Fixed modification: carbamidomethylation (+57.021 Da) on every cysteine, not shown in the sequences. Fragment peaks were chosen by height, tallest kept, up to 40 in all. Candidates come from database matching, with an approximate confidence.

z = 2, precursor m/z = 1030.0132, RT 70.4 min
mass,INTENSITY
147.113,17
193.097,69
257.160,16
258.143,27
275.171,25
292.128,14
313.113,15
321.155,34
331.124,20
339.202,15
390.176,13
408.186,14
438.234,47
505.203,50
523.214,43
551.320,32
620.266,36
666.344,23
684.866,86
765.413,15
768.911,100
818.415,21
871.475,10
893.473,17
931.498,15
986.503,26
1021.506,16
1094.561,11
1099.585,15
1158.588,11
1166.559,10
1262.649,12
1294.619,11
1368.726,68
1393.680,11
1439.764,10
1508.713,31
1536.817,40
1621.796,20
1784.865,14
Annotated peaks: nothing assigned
Proposed peptide: unassigned
Measured neutral mass: 2058.012 Da

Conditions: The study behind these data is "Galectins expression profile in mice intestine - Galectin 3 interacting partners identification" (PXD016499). Sample from Mus musculus. Sample conditions: strain: C57BL/6; material: jejunum enterocytes. Digestion was done with trypsin. Fragmentation technique: HCD.